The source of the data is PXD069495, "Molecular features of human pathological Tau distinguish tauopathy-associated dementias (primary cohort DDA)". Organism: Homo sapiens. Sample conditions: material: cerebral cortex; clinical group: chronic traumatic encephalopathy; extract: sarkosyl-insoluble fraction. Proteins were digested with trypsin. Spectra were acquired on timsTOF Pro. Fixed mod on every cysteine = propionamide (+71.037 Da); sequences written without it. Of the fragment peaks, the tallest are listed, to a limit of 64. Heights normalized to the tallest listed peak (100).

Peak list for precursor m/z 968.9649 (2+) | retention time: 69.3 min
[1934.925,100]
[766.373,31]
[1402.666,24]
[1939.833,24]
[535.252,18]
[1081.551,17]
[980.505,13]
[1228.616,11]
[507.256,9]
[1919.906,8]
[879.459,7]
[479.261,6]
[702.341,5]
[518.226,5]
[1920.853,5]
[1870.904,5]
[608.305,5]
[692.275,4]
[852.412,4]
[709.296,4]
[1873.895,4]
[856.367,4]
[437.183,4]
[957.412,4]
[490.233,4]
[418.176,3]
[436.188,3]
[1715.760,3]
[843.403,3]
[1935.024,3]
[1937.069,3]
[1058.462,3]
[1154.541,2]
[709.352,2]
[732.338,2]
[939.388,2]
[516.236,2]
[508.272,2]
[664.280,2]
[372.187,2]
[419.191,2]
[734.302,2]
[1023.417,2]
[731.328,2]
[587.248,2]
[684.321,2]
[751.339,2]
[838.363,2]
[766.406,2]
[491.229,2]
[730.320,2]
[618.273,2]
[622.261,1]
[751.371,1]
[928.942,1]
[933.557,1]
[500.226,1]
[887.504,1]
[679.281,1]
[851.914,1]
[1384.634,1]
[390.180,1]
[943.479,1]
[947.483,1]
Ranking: {"YASNVCFTTLGTEFGQK": "99%"}
PTMs: only the fixed ones
Elemental formula: C86H129N21O28S
Calculated mass: 1935.9037 Da
Backbone bonds with an ion: 11 of 16
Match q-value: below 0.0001
Taxon: Homo sapiens
Measured neutral mass: 1935.915 Da
Peaks accounted for: 372.187 int ASNV, 418.176 b4-H2O, 436.188 b4, 479.261 y4, 507.256 a5, 518.226 b5-NH3, 535.252 b5, 608.305 y5, 692.275 b6-NH3, 709.296 b6, 709.352 y6, 751.371 y13++, 766.373 y7, 838.363 b7-H2O, 843.403 y15-NH3++, 851.914 y15++, 856.367 b7, 879.459 y8, 957.412 b8, 980.505 y9, 1058.462 b9, 1081.551 y10, 1228.616 y11, 1402.666 y12